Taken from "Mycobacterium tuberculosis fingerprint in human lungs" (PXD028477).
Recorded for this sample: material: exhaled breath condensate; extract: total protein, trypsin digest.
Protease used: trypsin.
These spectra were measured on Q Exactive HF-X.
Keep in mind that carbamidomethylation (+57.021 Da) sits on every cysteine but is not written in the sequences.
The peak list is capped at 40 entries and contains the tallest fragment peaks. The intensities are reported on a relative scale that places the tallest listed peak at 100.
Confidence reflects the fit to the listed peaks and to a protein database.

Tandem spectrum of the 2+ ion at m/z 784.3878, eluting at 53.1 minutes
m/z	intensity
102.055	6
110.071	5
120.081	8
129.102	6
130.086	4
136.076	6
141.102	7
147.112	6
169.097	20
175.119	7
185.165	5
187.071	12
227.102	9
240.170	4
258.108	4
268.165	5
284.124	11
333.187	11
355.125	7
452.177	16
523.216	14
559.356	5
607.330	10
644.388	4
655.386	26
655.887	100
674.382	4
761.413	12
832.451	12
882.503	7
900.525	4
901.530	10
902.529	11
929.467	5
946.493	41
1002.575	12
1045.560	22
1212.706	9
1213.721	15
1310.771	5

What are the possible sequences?
(pyro)-QGGEPAVNASDLIASR
Confidence in the match: 99%

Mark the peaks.
102.055 (Imm-E) | 175.119 (y1) | 268.165 (internal PAV) | 284.124 (internal GEP) | 333.187 (y3) | 355.125 (b4) | 452.177 (b5) | 523.216 (b6) | 559.356 (y5) | 607.330 (y12^2) | 674.382 (y6) | 761.413 (y7) | 832.451 (y8) | 929.467 (y9-17) | 946.493 (y9) | 1045.560 (y10)

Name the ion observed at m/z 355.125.
Ion b4 is the peak at m/z 355.125: the first 4 residues (QGGE), charge 1+.

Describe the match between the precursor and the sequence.
Error -1.8 ppm vs. calculated m/z 784.3892.

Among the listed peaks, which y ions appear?
y1, y3, y5, y6, y7, y8, y9, y10 and y12.

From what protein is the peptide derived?
3-hydroxyisobutyryl-CoA hydrolase (echA9, O53419, Mycobacterium tuberculosis), residues 246 to 261.